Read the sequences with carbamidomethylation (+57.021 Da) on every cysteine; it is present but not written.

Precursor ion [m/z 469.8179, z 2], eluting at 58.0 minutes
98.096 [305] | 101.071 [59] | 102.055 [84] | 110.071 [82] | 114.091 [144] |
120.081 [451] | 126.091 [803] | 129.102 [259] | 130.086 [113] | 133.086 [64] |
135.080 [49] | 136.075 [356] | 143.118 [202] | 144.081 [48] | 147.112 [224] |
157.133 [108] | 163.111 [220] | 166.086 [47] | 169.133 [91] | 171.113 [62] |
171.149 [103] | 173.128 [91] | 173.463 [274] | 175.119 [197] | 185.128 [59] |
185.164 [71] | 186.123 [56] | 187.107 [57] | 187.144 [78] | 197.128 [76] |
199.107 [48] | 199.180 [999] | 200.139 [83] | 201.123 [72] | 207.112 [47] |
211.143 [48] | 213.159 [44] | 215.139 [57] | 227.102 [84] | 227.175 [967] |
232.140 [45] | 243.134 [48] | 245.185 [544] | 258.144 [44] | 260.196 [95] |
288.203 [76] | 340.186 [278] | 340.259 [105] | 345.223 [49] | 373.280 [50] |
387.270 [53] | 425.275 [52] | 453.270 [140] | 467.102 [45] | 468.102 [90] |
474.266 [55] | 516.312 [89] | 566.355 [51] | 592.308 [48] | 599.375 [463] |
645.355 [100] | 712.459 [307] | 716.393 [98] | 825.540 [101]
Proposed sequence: ILIPELIK
Conf.: 0.50
Other possibilities: ILIPELLK - 0.50
Observed mass: 937.621 Da
Explained peaks (best match):
147.112	y1
260.196	y2
373.280	y3
599.375	y5
712.459	y6
825.540	y7
227.175	b2
340.259	b3
566.355	b5
129.102	y1-H2O
130.086	y1-NH3
199.180	a2
340.186	int. IPE
453.270	int. LIPE
102.055	imm. E

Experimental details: The digestion used trypsin. Acquisition: HCD on Orbitrap Fusion.